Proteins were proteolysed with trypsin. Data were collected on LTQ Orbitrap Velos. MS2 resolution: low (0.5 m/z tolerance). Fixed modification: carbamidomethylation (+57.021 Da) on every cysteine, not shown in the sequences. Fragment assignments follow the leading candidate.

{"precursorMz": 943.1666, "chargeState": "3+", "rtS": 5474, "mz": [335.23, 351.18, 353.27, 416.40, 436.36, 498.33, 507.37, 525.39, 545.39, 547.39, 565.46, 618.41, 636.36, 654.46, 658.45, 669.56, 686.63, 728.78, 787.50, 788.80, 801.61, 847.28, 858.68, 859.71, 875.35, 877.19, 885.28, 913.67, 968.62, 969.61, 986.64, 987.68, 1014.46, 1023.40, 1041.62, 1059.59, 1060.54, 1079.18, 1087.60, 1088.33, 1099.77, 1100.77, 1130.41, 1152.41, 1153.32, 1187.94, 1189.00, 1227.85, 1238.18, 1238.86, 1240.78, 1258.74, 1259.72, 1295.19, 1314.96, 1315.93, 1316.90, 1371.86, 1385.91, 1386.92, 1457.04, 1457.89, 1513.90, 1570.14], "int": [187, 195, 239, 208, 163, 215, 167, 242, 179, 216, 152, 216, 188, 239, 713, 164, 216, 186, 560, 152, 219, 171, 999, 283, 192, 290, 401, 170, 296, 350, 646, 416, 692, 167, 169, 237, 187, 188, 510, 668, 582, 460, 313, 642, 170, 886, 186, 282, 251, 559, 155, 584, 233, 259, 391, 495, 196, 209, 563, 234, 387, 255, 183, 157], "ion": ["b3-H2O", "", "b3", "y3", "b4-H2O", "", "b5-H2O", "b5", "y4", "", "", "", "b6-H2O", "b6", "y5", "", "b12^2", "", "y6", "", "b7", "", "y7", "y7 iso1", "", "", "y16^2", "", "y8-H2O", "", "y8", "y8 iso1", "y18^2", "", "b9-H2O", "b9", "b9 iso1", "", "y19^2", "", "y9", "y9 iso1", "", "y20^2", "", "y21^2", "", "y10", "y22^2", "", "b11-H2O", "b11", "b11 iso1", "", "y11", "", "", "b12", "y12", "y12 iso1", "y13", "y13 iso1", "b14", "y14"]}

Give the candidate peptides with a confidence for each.
#1 (pyro)-QKLTAEFEEAQLAASQLQAELEKLR, probability 0.99